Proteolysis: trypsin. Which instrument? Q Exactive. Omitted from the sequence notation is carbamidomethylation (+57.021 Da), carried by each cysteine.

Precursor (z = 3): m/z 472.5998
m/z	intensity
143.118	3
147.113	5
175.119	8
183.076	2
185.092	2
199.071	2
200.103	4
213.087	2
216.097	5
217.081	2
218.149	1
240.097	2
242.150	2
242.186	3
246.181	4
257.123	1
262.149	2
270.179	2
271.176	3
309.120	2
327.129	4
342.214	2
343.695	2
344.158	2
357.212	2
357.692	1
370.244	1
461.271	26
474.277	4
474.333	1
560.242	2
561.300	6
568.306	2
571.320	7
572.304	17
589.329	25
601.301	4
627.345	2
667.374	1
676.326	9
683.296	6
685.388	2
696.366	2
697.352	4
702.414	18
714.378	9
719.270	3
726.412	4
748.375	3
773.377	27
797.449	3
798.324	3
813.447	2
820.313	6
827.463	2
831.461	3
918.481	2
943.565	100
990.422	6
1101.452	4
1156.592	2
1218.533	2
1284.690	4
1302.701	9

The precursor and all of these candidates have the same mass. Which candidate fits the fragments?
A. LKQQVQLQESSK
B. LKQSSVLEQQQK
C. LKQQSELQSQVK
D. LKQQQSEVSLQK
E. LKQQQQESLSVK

C fits best. A count of matched b and y ions gives 5 for A, 5 for B, 13 for C, 6 for D and 6 for E.

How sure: very high
Peak labels:
| m/z | ion |
|---|---|
| 461.271 | y4 |
| 589.329 | y5 |
| 702.414 | y6 |
| 572.304 | y5-NH3 |
| 714.378 | b6 |
| 1302.701 | y11 |
| 571.320 | y5-H2O |
| 147.113 | y1 |
| 246.181 | y2 |
| 1284.690 | y11-H2O |
| 697.352 | b6-NH3 |
| 831.461 | y7 |
| 242.186 | b2 |
| 344.158 | int. QQS |
| 918.481 | y8 |
| 827.463 | b7 |
| 696.366 | b6-H2O |
| 1156.592 | y10-H2O |
| 357.212 | y3-NH3 |
| 685.388 | y6-NH3 |
| 813.447 | y7-H2O |
| 568.306 | b5-NH3 |
| 370.244 | b3 |
| 357.692 | b6++ |